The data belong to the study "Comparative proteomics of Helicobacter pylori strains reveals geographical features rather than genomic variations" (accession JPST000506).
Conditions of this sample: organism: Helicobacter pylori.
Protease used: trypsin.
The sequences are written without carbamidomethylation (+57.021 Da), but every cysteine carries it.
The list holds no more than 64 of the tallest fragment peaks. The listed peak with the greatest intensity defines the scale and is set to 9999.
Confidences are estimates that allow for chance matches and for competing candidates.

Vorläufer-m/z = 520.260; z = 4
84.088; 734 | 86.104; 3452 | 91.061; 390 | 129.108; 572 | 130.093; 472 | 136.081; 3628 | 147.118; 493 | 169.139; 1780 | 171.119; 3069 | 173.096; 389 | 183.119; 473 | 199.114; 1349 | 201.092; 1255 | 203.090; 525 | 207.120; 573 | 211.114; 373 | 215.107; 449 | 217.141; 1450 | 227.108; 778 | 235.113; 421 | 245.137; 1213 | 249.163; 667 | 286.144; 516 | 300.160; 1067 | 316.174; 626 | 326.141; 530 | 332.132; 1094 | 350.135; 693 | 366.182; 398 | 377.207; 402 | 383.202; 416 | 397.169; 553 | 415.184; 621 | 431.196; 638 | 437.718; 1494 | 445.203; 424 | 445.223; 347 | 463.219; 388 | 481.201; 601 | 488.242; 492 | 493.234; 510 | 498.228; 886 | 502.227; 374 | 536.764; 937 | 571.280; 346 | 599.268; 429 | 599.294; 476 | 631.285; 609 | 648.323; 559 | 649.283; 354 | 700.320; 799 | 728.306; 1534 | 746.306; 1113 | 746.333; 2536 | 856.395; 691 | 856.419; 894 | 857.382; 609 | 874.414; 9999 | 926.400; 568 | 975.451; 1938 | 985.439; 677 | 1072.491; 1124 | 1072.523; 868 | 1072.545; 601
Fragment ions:
147.118 y1
217.141 a2
245.137 b2
286.144 internal VDA
300.160 internal AEV
316.174 b3
332.132 internal MAE
350.135 internal DAY
377.207 y3
383.202 internal PER
415.184 internal AEVD
431.196 internal MAEV
437.718 y7^2
445.203 b4
463.219 internal DAYI
488.242 y8^2
498.228 internal PERD
502.227 internal ERDT
536.764 y9^2
631.285 y5-NH3
648.323 y5
856.419 y7-H2O
857.382 y7-NH3
874.414 y7
975.451 y8
1072.523 y9
Candidates:
1) LMAEVDAYIPTPERDTEK: very strong
Modified residues: none
Elemental formula: C90H144N22O32S
Monoisotopic mass: 2077.0038 Da
Share of listed intensity explained: 46%
Cleavages seen: 9 of 17
Protein match: Elongation factor Tu (tuf, P56003)
Position in protein: 197-214
Species: Helicobacter pylori
Precursor neutral mass: 2077.011 Da